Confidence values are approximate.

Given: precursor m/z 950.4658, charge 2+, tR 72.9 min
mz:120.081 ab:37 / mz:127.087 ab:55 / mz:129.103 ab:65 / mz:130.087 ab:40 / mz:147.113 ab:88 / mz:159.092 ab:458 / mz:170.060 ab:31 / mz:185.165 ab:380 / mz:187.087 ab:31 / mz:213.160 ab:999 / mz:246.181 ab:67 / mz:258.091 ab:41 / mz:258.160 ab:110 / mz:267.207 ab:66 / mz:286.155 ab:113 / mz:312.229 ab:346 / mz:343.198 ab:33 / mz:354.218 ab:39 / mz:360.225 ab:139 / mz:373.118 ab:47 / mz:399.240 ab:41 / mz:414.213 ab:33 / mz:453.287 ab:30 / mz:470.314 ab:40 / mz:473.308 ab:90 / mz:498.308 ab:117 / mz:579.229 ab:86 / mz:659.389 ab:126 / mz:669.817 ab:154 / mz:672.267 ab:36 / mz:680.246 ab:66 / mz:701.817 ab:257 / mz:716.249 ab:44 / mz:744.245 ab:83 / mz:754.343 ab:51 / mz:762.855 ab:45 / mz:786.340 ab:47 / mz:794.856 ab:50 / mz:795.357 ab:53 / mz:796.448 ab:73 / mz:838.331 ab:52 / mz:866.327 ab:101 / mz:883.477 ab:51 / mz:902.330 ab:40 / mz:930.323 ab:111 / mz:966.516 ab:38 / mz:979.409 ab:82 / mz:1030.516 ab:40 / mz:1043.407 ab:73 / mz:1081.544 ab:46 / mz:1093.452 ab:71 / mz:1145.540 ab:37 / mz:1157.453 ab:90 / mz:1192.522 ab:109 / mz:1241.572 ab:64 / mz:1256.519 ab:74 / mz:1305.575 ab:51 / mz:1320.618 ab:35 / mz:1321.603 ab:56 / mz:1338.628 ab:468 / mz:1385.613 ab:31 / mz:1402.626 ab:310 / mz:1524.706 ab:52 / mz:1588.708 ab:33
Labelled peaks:
  147.11 y1+ +K
  246.18 y2+ +V
  360.23 y3+ +N
  473.31 y4+ +L
  659.39 y5+ +W
  796.45 y6+ +H
  883.48 y7+ +S
  1030.52 y8+ +M[+15.9949]
  1145.54 y9+ +D
  1305.58 y10+ +C[+57.0215]
  1402.63 y11+ +P
  701.82 y11++
  1588.71 y12+ +W
  794.86 y12++
  213.16 b2+ +VL
  312.23 b3+ +V
  498.31 b4+ +W
  129.10 y1-H2O+
  130.09 y1-NH3+
  343.20 y3-NH3+
  966.52 y8-CH4SO+
  1081.54 y9-CH4SO+
  1241.57 y10-CH4SO+
  1338.63 y11-CH4SO+
  669.82 y11-CH4SO++
  1524.71 y12-CH4SO+
  762.86 y12-CH4SO++
  786.34 y12-NH3++
  185.17 a2+
  470.31 a4+
  258.09 int PC[+57.0215]
  258.16 int VW-CO
  286.16 int VW
  373.12 int PC[+57.0215]D
  399.24 int LVW
  414.21 int WLN
  744.25 int PC[+57.0215]DM[+15.9949]SH
  159.09 Imm-W
  795.36 y12++ iso1
ID: VLVWPC[+57.0215]DM[+15.9949]SHWLNVK
Assignment confidence: secure
Precursor error: -0.1 ppm; Share of listed intensity explained: 78%; Backbone bonds with an ion: 13 of 14; From protein: UDP-glucuronosyltransferase 2A3 (UGT2A3, Q6UWM9); Location: 26-40; Species: Homo sapiens; Residues the ladder does not order: V1-L2

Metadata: The specimen is from Homo sapiens. Conditions of this sample: clinical group: histologically normal; time: adult; material: kidney; extract: SDS-PAGE gel protein fractionation; method: gel fractionation, LTQ Orbitrap Elite; fraction: 20. Enzyme used for proteolysis: trypsin. The fragmentation method was HCD.